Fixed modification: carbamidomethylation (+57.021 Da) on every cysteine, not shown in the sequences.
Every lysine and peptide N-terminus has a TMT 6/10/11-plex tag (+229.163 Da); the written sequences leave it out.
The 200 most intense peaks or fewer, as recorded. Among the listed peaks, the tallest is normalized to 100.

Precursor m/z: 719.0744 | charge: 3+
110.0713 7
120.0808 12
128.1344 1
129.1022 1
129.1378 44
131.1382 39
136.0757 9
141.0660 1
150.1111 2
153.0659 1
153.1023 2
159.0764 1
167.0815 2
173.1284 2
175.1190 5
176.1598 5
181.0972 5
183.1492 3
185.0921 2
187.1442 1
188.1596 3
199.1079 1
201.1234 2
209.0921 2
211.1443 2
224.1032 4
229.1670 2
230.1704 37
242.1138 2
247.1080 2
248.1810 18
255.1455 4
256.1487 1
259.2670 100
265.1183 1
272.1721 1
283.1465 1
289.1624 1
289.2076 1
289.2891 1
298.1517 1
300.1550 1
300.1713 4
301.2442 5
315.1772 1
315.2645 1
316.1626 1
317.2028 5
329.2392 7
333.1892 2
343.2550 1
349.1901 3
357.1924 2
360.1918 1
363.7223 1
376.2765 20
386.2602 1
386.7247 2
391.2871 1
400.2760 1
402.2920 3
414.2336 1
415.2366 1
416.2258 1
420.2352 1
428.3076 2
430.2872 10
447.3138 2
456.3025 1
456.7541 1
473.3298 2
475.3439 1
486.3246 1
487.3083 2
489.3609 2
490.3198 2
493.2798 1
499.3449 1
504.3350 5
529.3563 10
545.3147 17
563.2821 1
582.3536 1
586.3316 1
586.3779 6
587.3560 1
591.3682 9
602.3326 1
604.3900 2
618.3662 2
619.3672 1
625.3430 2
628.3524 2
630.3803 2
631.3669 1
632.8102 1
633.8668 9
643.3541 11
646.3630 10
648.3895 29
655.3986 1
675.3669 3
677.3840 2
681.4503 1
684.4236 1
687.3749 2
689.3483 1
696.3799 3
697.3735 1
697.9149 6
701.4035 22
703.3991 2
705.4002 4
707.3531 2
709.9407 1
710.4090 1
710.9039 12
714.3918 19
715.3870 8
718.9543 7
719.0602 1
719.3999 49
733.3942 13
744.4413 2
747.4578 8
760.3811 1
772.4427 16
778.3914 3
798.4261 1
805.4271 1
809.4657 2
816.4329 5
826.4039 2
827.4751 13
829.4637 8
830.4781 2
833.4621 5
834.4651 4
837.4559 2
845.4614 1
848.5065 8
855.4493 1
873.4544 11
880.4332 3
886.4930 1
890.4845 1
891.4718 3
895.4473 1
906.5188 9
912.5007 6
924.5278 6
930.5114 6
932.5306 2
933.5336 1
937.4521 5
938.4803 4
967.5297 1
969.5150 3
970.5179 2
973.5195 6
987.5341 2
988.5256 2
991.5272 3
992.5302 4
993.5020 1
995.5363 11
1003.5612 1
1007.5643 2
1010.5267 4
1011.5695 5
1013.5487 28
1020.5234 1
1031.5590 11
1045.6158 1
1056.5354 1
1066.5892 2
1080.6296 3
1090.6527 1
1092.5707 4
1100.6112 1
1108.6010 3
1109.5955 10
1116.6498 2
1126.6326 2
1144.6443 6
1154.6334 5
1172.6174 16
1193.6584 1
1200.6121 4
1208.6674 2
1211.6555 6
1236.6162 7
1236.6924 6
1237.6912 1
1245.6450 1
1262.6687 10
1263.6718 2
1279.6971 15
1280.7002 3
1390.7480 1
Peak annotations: reporter ion = 128.13; reporter ion = 129.14; reporter ion = 131.14; imm. Y = 136.08; tag ion = 230.17; a1 = 289.21; b1 = 317.20; y1 = 376.28; a2 = 402.29; b2 = 430.29; y2-H2O = 486.32; y2-NH3 = 487.31; y2 = 504.34; b3 = 529.36; b4 = 586.38; y3 = 591.37; y4-H2O = 630.38; y4-NH3 = 631.37; y4 = 648.39; b5 = 701.40; y5 = 747.46; b6 = 772.44; b7 = 829.46; y6 = 848.51; b8-H2O = 912.50; b8 = 930.51; a9 = 1003.56; y7 = 1011.57; b9-H2O = 1013.55; b9 = 1031.56; a10 = 1116.65; b10-H2O = 1126.63; b10 = 1144.64; y9-NH3 = 1208.67; b12-H2O = 1390.75
Top candidate: SLVGDAGTTLYTVGSQK (99%)
Mods: only the fixed ones; Molecular formula: C89[13C]8H161N21[15N]2O31; Calculated mass: 2154.1938 Da; Mass error: +3.5 ppm; Bond coverage: 16 of 16; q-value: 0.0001

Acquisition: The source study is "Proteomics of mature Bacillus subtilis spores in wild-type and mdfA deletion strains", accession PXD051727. Species: Bacillus subtilis PY79. Conditions of this sample: strain: PY79; material: mature spores; extract: high pH reversed-phase peptide fraction; fraction: 5. Enzymatic digestion was performed using trypsin. Data acquired on Orbitrap Fusion.